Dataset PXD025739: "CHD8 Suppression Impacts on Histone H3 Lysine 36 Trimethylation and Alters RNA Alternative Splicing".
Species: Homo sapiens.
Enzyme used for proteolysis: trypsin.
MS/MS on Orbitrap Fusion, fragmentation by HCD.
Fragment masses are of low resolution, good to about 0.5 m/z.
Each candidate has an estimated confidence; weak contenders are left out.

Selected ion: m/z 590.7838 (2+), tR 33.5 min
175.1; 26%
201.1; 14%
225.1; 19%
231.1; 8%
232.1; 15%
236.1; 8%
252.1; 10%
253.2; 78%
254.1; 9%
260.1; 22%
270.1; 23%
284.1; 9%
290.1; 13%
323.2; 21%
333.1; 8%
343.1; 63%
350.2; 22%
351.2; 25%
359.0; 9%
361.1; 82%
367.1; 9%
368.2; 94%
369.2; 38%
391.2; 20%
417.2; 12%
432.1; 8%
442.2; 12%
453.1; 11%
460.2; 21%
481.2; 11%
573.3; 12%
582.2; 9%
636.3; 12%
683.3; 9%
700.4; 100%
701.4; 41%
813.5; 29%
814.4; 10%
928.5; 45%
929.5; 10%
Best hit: DHN[Deamidated]IPGELER (prob. 99%)
Elemental formula: C49H77N15O19
Matched intensity: 48%
Bonds covered: 5 of 9
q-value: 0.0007
Stretches of unproven order: D1-H2, P5-E7, L8-E9
Peak assignments:
175.1; 26% = y(1)
201.1; 14% = unassigned
225.1; 19% = a(2)
231.1; 8% = unassigned
232.1; 15% = unassigned
236.1; 8% = unassigned
252.1; 10% = unassigned
253.2; 78% = b(2)
254.1; 9% = unassigned
260.1; 22% = unassigned
270.1; 23% = unassigned
284.1; 9% = unassigned
290.1; 13% = unassigned
323.2; 21% = unassigned
333.1; 8% = unassigned
343.1; 63% = unassigned
350.2; 22% = unassigned
351.2; 25% = unassigned
359.0; 9% = unassigned
361.1; 82% = unassigned
367.1; 9% = unassigned
368.2; 94% = b(3)
369.2; 38% = unassigned
391.2; 20% = unassigned
417.2; 12% = y(3)
432.1; 8% = unassigned
442.2; 12% = unassigned
453.1; 11% = unassigned
460.2; 21% = unassigned
481.2; 11% = b(4)
573.3; 12% = unassigned
582.2; 9% = unassigned
636.3; 12% = unassigned
683.3; 9% = unassigned
700.4; 100% = y(6)
701.4; 41% = y(6) isotope
813.5; 29% = y(7)
814.4; 10% = y(7) isotope
928.5; 45% = y(8)
929.5; 10% = y(8) isotope